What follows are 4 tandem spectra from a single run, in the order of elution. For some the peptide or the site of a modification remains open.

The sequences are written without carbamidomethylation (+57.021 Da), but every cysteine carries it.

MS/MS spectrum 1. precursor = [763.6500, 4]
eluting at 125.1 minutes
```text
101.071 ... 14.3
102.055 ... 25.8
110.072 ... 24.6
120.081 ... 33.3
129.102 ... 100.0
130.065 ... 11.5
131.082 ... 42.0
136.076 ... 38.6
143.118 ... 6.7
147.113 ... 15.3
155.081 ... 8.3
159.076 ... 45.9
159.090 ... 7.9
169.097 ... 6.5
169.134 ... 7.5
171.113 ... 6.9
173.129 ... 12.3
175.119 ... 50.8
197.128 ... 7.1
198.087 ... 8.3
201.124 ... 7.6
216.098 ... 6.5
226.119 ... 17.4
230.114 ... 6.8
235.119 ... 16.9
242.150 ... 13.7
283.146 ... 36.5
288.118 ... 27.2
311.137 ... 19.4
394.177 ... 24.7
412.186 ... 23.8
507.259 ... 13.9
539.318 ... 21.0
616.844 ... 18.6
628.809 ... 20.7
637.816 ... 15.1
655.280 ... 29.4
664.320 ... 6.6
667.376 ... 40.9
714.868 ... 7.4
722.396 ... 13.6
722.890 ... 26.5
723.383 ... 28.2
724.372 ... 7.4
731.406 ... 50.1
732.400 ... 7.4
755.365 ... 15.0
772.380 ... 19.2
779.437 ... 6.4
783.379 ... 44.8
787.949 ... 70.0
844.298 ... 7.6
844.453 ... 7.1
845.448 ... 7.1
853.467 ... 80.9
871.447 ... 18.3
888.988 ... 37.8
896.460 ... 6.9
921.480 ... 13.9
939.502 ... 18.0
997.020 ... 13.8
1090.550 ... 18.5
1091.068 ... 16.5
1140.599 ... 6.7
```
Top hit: SAELNKEVSTN(+0.98)TAMIQTSKTEITELRR [0.80]; SAELNKEVSTNTAMIQTSKTEITELRR with an M+1 precursor [0.20]
A deamidated peptide is hard to tell from a heavier isotope of the unmodified one.
Taxon: Homo sapiens
Ion assignments, assuming the first: imm. Q (101.071), imm. E (102.055), a2 (131.082), b2 (159.076), y1 (175.119), internal-QT (230.114), internal-IQ (242.150), b3 (288.118), y10(2+) (616.844), y11(2+) (667.376), y12-H2O(2+) (722.396), y12-NH3(2+) (722.890), y12(2+) (731.406), b7-NH3 (755.365), b7 (772.380), y13-NH3(2+) (779.437), y13(2+) (787.949), y14-H2O(2+) (844.453), y14(2+) (853.467), b8 (871.447), y15(2+) (888.988), y16(2+) (939.502), y17(2+) (997.020), y19(2+) (1091.068), y20(2+) (1140.599)

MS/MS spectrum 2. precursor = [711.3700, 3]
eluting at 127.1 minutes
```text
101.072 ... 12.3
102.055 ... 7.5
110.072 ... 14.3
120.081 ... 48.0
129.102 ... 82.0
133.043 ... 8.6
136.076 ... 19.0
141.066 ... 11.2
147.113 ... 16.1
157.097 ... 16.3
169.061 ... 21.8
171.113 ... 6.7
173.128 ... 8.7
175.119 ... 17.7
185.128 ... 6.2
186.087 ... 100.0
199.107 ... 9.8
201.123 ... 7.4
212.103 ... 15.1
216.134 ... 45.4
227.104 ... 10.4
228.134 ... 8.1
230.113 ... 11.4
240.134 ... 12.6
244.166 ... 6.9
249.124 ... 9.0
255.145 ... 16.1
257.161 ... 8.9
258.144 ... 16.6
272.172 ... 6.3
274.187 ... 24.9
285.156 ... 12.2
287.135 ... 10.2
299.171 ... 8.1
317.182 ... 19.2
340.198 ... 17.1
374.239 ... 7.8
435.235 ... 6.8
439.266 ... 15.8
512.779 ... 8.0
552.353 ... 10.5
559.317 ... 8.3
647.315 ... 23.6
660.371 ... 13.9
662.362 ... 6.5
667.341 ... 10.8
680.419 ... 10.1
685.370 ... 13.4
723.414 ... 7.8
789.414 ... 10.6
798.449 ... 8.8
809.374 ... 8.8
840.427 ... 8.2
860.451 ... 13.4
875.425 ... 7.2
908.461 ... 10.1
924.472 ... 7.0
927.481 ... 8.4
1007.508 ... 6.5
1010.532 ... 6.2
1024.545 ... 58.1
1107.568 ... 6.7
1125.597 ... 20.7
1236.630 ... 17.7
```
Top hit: ANVPNKVIQCFAETGQVQK with an M+1 precursor [0.65]; ANVPNKVIQ(+0.98)CFAETGQVQK [0.25]
Taxon: Homo sapiens
Ion assignments, assuming the first: imm. Q (101.072), imm. E (102.055), imm. F (120.081), y1-H2O (129.102), imm. C(cam) (133.043), y1 (147.113), b2-NH3 (169.061), b2 (186.087), a3 (257.161), y2-NH3 (258.144), b3 (285.156), internal-TGQ (287.135), internal-PNK (340.198), y3 (374.239), internal-VPNK (439.266), internal-PNKVI (552.353), y5 (559.317), y6 (660.371), b7 (723.414), y7 (789.414), y8 (860.451), y9 (1007.508), b10-NH3 (1107.568)

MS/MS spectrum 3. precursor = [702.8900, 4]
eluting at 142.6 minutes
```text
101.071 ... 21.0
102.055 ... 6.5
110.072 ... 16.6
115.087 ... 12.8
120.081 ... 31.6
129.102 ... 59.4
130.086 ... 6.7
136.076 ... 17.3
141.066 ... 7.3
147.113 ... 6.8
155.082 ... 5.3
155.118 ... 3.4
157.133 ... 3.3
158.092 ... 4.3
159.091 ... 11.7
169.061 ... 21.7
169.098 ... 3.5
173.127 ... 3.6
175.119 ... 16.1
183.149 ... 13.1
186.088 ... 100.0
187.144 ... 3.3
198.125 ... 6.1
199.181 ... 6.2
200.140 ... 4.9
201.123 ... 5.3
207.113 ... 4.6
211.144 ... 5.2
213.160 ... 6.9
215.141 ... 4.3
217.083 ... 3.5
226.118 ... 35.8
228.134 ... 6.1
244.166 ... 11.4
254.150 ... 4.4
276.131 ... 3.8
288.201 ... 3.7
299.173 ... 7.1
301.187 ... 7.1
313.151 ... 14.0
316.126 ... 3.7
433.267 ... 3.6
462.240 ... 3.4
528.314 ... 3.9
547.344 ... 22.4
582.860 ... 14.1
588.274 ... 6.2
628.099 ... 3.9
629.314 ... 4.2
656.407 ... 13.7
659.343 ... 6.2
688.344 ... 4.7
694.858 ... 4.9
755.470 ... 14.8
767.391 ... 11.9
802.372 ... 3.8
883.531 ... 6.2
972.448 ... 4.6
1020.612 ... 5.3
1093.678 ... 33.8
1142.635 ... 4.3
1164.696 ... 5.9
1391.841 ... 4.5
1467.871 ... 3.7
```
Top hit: ANLPQSFQVDTSKAGVAPLQVKVQGPK with an M+1 precursor [0.85]
PTMs: none | Matched intensity: 72% | Cleavages seen: 13 of 26 | Taxon: Homo sapiens
Ion assignments: imm. Q (101.071), imm. F (120.081), y1-H2O (129.102), y1-NH3 (130.086), y1 (147.113), internal-GP (155.082), a2 (158.092), b2-NH3 (169.061), internal-AP (169.098), internal-LP-CO (183.149), b2 (186.088), internal-PQ-CO (198.125), internal-KA (200.140), internal-LP (211.144), internal-DT (217.083), internal-PQ (226.118), internal-NL (228.134), y2 (244.166), b3 (299.173), y3 (301.187), internal-PQS (313.151), y5 (528.314), y10(2+) (547.344), y11(2+) (582.860), internal-PQSFQ (588.274), y24(4+) (628.099), y6 (656.407), y7 (755.470), y8 (883.531), y10 (1093.678), y22(2+) (1142.635), y11 (1164.696), y14 (1391.841)

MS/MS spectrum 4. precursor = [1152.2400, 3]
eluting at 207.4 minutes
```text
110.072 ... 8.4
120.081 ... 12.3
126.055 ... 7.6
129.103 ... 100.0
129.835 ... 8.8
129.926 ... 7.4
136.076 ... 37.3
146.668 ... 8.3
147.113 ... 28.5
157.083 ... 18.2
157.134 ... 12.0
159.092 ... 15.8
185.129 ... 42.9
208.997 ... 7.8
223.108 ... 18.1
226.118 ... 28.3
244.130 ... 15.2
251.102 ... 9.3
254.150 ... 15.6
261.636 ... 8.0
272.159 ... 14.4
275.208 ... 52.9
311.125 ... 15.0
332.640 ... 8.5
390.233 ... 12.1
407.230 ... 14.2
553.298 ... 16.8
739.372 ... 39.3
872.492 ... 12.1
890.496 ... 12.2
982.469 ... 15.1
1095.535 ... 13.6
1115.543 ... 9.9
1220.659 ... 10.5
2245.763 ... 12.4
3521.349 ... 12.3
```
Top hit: LASYLDKVQALEEANN(+0.98)DLENKIQDWYDKK [0.20]; LASYLDKVQALEEAN(+0.98)NDLENKIQDWYDKK [0.20]; LASYLDKVQALEEANNDLEN(+0.98)KIQDWYDKK [0.20]; LASYLDKVQALEEANNDLENKIQDWYDKK with an M+1 precursor [0.15]
Ion assignments, assuming the first: y1-H2O (129.103), imm. Y (136.076), y1 (147.113), a2 (157.134), imm. W (159.092), b2 (185.129), internal-SY-CO (223.108), internal-DK (244.130), internal-SY (251.102), b3-H2O (254.150), b3 (272.159), y2 (275.208), y3 (390.233), y4 (553.298), y5 (739.372), b8-H2O (872.492), b8 (890.496), y7 (982.469), y8 (1095.535)

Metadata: Sampled organism(s): Homo sapiens. Conditions of this sample: material: peripheral blood mononuclear cells; treatment: untreated control; extract: nuclear proteins; method: Q Exactive LC-MS/MS. Digestion enzyme: trypsin. The technique used to fragment the peptides was HCD.